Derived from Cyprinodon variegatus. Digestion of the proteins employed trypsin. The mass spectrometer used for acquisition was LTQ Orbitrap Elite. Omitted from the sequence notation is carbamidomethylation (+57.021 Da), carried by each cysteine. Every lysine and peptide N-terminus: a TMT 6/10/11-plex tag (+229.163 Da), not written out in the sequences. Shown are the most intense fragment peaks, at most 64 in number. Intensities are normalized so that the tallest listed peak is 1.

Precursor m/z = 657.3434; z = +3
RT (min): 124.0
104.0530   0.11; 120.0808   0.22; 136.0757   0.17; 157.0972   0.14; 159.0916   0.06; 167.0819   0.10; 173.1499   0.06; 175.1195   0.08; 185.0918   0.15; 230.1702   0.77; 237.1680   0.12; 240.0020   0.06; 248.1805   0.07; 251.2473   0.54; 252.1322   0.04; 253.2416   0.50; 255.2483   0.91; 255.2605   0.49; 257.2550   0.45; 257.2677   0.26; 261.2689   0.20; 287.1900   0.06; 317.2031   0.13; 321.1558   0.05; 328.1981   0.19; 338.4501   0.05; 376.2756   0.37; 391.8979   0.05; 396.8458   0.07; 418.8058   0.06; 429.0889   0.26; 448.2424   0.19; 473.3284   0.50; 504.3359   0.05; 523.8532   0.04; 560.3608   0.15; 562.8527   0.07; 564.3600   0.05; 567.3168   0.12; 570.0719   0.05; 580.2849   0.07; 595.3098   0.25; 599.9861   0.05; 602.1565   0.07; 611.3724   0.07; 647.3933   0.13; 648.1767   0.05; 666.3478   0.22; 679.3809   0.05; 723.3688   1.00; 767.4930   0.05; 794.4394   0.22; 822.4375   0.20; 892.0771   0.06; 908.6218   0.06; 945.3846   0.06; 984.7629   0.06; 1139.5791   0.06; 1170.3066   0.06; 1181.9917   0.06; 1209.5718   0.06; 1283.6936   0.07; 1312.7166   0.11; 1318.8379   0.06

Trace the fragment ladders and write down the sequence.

The precursor at m/z 657.3434 with charge 3+ has a neutral mass of 1969.008 Da.

y ladder from the C-terminus, baseline water + proton = 19.018:
y1 376.2756: +357.2578 = K(+229.16)
y2 473.3284: +97.0528 = P
y3 560.3608: +87.0324 = S
y4 647.3933: +87.0325 = S
Last y ion to MH+: 1322.62 = a gap that this step does not resolve

Reading the b ions from the N-terminus, with a proton (1.007) as the start:
b1 317.2031: +316.1958 = S with the terminal +229.16
b2 448.2424: +131.0393 = M
b3 595.3098: +147.0674 = F
b4 666.3478: +71.0380 = A
b5 723.3688: +57.0210 = G
b6 822.4375: +99.0687 = V

b 822.4375 plus y 647.3933 differs from the neutral mass plus two protons by 501.19 = a gap that this step does not resolve

So far the sequence reads SMFAGV[gap 501.19]SSPK, with masses in place of the unread parts.

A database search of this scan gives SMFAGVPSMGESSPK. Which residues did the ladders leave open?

PSMGE weighs 501.189, for the gap of 501.19.
Peptide mass: 1969.005 Da (calculated).

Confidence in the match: 0.99
Identified fragments: y1 at 376.2756, y2 at 473.3284, y2(2+) at 237.1680, y3 at 560.3608, y4 at 647.3933, b1 at 317.2031, b2 at 448.2424, b3 at 595.3098, b4 at 666.3478, b5 at 723.3688, b6 at 822.4375, a3 at 567.3168, a6 at 794.4394, Imm-M at 104.0530, Imm-F at 120.0808, whole tag at 230.1702